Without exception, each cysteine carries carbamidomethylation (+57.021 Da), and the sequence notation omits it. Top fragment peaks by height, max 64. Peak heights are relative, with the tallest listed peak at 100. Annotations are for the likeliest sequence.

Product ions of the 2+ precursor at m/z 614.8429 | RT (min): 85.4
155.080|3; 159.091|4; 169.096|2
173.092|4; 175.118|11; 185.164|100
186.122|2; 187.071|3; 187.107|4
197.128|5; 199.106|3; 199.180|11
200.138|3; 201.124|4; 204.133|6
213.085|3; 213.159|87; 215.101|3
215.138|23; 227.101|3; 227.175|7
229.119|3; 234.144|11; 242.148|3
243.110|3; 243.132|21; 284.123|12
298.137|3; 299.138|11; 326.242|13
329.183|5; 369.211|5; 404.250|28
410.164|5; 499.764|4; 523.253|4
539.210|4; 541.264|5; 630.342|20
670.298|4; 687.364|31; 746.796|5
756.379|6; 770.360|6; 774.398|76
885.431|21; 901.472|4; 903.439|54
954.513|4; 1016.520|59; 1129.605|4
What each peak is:
234.144,y2 +SK
404.250,y4 +GL
630.342,y6 +PE
687.364,y7 +G
774.398,y8 +S
903.439,y9 +E
1016.520,y10 +L
1129.605,y11 +L
213.159,b2 +VL
326.242,b3 +L
756.379,y8-H2O
885.431,y9-H2O
499.764,y10-H2O²⁺
185.164,a2
155.080,internal GP
187.071,internal EG
199.106,internal PE-CO
199.180,internal LL-CO
201.124,internal LS
215.138,internal LE-CO
227.101,internal PE
227.175,internal LL
243.132,internal LE
284.123,internal GPE
What it could be:
* VLLESGPEGLSK, confident
PTMs: none
Calculated mass: 1227.6711 Da
Mass error: +0.1 ppm
Share of listed intensity explained: 83%
Bond coverage: 8 of 11
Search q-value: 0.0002
Order taken from the database: P7-E8, G9-L10, S11-K12

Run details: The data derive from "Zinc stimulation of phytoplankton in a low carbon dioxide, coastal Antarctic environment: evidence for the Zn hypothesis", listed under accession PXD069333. Sample conditions: organism: marine phytoplankton community (marine metagenome); material: seawater particulate biomass on GFF filter; setting: coastal Antarctic surface ocean, shipboard incubation. Digestion: trypsin. Measurements were performed with Orbitrap Fusion as the instrument.